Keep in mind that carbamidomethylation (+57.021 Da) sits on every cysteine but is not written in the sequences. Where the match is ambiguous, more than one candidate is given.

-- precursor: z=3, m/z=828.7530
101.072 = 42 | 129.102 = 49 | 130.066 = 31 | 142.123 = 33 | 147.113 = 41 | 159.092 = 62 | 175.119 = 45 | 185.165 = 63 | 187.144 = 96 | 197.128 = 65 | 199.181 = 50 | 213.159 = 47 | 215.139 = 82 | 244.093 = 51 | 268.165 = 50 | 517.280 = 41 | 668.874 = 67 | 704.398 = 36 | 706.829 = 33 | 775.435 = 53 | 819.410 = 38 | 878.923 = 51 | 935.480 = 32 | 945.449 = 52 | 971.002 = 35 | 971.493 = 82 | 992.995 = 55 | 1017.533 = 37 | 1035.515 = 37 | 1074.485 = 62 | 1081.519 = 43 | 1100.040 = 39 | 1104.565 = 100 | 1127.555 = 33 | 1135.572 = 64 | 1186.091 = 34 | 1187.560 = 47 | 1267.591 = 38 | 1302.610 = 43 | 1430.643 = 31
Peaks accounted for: 147.113 = y1 +K, 704.398 = y6, 775.435 = y7 +A, 1017.533 = y10 +GNA, 1104.565 = y11 +S, 878.923 = y16++, 935.480 = y17++ +I, 971.002 = y18++ +A, 1035.515 = y19++ +E, 1100.040 = y20++ +E, 1135.572 = y21++ +A, 1186.091 = y22++ +T, 215.139 = b2 +IT, 1081.519 = b10, 1267.591 = b11 +W, 129.102 = y1-H2O, 197.128 = b2-H2O, 268.165 = b3-H2O, 187.144 = a2, 159.092 = imm W
Candidate: ITAEEAISHEWISGNAASDKNIK (99%)
Mods: none
Chemical formula: C107H170N30O38
Theoretical neutral mass: 2483.2292 Da
Precursor error: +3.2 ppm
Explained intensity: 52%
Bonds covered: 14 of 22
Source protein: CaM kinase-like vesicle-associated protein (CAMKV, Q8NCB2)
Residues: 275-297
Observed mass: 2483.237 Da
Residues whose order the peaks leave open: S8-E10, G14-A16, S18-I22

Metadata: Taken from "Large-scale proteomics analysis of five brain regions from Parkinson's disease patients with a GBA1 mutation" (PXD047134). The sample comes from Homo sapiens. Conditions of this sample: material: brain tissue; clinical group: idiopathic Parkinson's disease. Proteins were proteolysed with trypsin. Acquisition details: instrument Q Exactive HF, fragmentation HCD.